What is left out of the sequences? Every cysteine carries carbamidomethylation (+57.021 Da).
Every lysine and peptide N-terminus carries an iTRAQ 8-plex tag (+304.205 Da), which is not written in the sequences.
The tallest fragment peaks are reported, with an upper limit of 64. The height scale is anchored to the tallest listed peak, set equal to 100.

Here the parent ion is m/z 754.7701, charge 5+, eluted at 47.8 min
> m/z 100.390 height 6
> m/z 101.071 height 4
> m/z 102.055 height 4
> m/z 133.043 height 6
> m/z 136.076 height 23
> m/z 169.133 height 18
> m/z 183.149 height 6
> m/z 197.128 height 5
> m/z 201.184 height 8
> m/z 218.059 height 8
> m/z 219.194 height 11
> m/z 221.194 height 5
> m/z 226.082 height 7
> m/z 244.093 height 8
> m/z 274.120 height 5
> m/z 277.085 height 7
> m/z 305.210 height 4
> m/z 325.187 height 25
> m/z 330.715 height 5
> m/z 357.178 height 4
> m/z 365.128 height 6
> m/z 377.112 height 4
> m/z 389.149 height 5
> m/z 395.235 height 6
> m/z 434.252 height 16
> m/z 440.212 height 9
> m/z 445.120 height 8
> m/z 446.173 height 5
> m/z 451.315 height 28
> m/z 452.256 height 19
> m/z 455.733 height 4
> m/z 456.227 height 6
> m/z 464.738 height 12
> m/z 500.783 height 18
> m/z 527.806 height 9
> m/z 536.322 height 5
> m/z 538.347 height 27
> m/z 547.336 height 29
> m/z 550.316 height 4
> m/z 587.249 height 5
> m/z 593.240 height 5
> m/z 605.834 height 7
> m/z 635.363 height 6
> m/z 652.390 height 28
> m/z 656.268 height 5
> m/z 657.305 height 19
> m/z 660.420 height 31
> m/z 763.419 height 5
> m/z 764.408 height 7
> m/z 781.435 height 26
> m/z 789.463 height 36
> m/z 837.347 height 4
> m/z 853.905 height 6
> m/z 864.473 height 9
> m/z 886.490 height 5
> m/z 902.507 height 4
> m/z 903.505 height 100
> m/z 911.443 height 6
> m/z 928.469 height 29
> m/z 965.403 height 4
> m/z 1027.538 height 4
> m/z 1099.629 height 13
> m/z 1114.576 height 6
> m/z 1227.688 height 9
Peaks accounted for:
  903.505 b5
  789.463 b4
  660.420 b3
  547.336 b2
  928.469 y5
  652.390 y3
  451.315 y1
  538.347 y2
  781.435 y4
  325.187 internal PVQ
  136.076 Imm-Y
  169.133 internal PV-28
  434.252 b1
  1099.629 b7
  464.738 y5(2+)
  440.212 internal ENPV
  864.473 y5-64
  1227.688 b8
  244.093 internal EN
  218.059 internal GC
  764.408 y4-17
  277.085 internal M[Oxidation]E
  226.082 internal EN-18
  365.128 internal FGC
  911.443 y5-17
  456.227 y5-17(2+)
  853.905 y12(2+)
  1114.576 y7
  635.363 y3-17
  133.043 Imm-C(cam)
  197.128 internal PV
  446.173 internal GCLD
  587.249 internal PINDM[Oxidation]
  274.120 internal CL
  389.149 internal CLD
  886.490 b5-17
  763.419 y4-18
  1027.538 y6
  455.733 y5-18(2+)
  102.055 Imm-E
  305.210 intact tag
  357.178 internal LEN
  101.071 Imm-Q
  377.112 internal NDM[Oxidation]
Assignment: ELLENPVQPINDM[Oxidation]SYFGCLDSVM[Oxidation]ENSK
Certainty: 0.99
PTMs: oxidation on M13 and oxidation on M23 | Elemental formula: C148[13C]14H257N39[15N]2O55S3 | Monoisotopic mass: 3768.8146 Da | Mass error: -0.1 ppm | Cleavages seen: 15 of 26 | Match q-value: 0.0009 | Residues the ladder does not order: P6-V7, P9-Y15, F16-D20

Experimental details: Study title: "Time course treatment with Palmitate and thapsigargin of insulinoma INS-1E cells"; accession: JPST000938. The sample was obtained from Rattus rattus. Enzyme used for proteolysis: trypsin. Recorded with HCD fragmentation (instrument: LTQ Orbitrap Velos).